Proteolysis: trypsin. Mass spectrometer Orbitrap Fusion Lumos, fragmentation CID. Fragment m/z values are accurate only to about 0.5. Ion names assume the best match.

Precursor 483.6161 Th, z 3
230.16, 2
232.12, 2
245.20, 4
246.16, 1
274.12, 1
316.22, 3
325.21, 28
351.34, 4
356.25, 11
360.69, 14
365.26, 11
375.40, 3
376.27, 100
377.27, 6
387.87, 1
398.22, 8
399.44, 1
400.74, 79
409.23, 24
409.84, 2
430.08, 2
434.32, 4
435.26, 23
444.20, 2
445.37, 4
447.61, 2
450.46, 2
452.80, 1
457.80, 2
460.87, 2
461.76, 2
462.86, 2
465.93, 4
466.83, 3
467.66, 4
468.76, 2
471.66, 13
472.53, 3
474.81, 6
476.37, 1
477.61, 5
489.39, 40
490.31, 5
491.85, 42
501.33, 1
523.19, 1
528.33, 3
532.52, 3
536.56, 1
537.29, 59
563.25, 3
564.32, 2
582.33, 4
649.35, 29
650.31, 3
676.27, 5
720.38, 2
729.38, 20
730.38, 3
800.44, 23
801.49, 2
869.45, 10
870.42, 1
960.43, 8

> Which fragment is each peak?
376.27: y1
489.39: y2
245.20: y2++
649.35: y3
325.21: y3++
720.38: y4
360.69: y4++
434.32: y5++
398.22: b2
582.33: b4
729.38: b5
365.26: b5++
800.44: b6
400.74: b6++
960.43: b7
537.29: b8++
356.25: b5-H2O++
471.66: b7-H2O++
528.33: b8-H2O++
377.27: y1 M+1
490.31: y2 M+1
650.31: y3 M+1
730.38: b5 M+1
801.49: b6 M+1

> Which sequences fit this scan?
[+229.1629]-PAPSFAC[+57.0215]LK[+229.1629]
Confidence: 99%